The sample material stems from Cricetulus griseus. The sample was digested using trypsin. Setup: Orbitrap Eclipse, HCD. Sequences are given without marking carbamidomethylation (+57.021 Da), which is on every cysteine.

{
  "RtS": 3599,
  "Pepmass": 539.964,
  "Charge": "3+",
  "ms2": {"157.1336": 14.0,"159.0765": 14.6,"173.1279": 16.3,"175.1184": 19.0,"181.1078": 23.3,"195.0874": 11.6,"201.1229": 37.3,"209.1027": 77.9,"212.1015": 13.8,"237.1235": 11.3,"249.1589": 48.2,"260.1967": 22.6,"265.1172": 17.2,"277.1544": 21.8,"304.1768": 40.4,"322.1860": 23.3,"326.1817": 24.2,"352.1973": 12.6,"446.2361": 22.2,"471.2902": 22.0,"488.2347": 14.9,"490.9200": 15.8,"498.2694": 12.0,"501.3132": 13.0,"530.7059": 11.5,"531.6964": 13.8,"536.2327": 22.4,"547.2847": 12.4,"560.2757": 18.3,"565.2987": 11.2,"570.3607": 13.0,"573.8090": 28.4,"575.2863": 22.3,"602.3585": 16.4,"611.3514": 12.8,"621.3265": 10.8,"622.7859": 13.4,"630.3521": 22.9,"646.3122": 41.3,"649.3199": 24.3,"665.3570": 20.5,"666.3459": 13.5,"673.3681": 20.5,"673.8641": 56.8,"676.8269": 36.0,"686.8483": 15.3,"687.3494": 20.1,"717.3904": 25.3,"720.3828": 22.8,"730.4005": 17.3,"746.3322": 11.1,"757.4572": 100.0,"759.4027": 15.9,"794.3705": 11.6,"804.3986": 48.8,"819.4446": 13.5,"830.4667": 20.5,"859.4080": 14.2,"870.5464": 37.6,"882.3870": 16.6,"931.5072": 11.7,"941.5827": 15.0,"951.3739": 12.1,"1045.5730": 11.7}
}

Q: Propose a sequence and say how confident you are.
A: SAISLTNTLDTPTKR (99%)

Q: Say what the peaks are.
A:
175.1184  y1
501.3132  y4
602.3585  y5
717.3904  y6
830.4667  y7
931.5072  y8
1045.5730  y9
573.8090  y10^2
630.3521  y11^2
673.8641  y12^2
730.4005  y13^2
159.0765  b2
565.2987  y10-NH3^2
665.3570  y12-NH3^2

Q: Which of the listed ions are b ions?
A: b2.